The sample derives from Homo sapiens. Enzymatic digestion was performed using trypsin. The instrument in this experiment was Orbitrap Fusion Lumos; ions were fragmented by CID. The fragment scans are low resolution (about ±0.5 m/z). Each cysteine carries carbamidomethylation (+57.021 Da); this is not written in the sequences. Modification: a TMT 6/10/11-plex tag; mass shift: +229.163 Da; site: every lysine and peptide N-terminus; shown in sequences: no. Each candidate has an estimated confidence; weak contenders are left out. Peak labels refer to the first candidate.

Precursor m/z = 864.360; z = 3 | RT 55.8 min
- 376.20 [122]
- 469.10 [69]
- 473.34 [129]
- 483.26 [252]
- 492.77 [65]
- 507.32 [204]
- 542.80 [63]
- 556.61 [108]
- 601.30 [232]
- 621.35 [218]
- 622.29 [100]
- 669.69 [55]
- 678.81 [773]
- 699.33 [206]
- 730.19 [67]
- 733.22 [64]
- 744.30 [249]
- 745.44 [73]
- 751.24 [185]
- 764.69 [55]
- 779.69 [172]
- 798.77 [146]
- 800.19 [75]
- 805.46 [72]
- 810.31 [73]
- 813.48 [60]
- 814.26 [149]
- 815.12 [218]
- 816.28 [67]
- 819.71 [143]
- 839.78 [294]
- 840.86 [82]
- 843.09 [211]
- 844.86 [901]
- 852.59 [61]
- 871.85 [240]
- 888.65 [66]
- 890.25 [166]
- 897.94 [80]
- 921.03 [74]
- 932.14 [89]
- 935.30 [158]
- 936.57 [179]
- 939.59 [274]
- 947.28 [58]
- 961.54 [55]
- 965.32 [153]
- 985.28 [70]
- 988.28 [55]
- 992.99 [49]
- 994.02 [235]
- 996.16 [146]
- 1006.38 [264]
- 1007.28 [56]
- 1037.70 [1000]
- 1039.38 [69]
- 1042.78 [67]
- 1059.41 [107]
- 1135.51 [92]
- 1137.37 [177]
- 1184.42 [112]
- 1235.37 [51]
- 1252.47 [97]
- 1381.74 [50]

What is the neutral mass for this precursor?
2590.058 Da; that is (m/z − 1.00728) times 3.

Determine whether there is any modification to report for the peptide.
Affirmative: phosphorylation on S13.

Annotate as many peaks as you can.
{"376.20": "y1", "507.32": "y2", "751.24": "y4", "1235.37": "y8", "699.33": "b5", "965.32": "b7", "483.26": "b7++", "556.61": "b8++", "621.35": "b9++", "678.81": "b10++", "744.30": "b11++", "779.69": "b12++", "921.03": "b14++", "985.28": "b15++", "1042.78": "b16++", "733.22": "y4-H2O", "935.30": "y6-H3PO4", "1006.38": "y7-H3PO4", "1137.37": "y8-H3PO4", "1252.47": "y9-H3PO4", "764.69": "y11-H3PO4++", "897.94": "y13-H3PO4++", "1039.38": "y16-H3PO4++", "810.31": "b6-H2O", "669.69": "b10-H2O++", "871.85": "b14-H3PO4++", "936.57": "b15-H3PO4++", "994.02": "b16-H3PO4++", "1059.41": "b17-H3PO4++", "814.26": "b13-H3PO4++ or y11++", "1007.28": "y7-H3PO4 13C"}

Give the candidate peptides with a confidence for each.
EGPGEEHFEDMAS[Phospho]DEDMK, probability 99%

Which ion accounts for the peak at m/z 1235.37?
m/z 1235.37 corresponds to y8, i.e. the last 8 residues (MASDEDMK), charge 1+.